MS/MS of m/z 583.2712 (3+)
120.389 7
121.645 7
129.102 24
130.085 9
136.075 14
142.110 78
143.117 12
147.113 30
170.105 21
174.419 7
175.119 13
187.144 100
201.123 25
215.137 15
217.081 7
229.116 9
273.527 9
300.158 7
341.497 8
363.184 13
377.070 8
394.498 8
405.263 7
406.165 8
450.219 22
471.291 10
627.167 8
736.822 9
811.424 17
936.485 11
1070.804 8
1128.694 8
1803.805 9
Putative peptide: IDAYEGKSRM[+15.9949]MSSEK (low); else IDAYEGKSRMM[+15.9949]SSEK (very low)
Species: Aspergillus brasiliensis
Observed mass: 1746.792 Da
Labelled peaks, taking the likeliest candidate:
y1-H2O	129.102
y1-NH3	130.085
Imm-Y	136.075
y1	147.113
a2	201.123
b2	229.116
b3	300.158
y3	363.184
y4	450.219
b13 2+	736.822

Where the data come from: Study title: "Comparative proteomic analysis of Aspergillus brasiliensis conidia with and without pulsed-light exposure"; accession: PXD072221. This sample is of Aspergillus brasiliensis CBS 101740 origin. The sample: strain: CBS 101740; material: conidia; treatment: untreated control; dose: 0 J/cm2. Protease: trypsin. Instrument used: Q Exactive HF.